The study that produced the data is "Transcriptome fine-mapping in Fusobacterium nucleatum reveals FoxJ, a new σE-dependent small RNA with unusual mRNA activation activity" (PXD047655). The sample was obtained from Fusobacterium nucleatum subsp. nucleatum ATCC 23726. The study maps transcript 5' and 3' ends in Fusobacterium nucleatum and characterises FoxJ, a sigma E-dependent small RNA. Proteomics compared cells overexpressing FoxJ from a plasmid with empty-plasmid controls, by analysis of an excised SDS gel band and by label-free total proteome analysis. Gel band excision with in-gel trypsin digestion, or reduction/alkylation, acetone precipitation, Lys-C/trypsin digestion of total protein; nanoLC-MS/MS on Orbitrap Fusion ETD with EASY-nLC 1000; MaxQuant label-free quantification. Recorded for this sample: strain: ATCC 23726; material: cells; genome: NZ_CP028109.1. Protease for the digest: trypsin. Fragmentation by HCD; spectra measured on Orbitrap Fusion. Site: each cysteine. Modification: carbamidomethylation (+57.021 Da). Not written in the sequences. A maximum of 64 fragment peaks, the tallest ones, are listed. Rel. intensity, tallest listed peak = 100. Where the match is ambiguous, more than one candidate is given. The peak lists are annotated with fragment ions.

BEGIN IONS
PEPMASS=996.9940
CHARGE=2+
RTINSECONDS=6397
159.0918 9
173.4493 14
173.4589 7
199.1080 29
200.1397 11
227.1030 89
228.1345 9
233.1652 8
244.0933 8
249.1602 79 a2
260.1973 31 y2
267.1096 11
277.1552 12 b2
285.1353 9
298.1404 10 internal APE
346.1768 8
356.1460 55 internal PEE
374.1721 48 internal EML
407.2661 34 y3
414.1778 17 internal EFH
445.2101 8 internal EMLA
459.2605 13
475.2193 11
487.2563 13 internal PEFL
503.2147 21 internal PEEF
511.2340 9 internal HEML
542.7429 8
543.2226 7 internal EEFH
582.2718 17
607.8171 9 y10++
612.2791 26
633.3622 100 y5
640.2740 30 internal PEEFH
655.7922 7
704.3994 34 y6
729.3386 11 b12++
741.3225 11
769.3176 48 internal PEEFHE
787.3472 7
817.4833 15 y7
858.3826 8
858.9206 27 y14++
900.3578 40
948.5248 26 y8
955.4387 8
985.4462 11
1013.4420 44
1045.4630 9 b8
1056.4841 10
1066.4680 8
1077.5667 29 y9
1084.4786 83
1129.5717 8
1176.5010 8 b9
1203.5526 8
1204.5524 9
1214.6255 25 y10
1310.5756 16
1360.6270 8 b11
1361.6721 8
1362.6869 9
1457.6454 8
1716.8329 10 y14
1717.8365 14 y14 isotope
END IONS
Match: YIPEEFHEMLAPEFLK
Confidence: 0.99
Close rivals: none close
Calculated monoisotopic mass: 1991.9703 Da | Precursor error: +1.6 ppm | Protein's organism: Fusobacterium nucleatum | Order not shown by the fragments: Y1-I2, P3-F6, L15-K16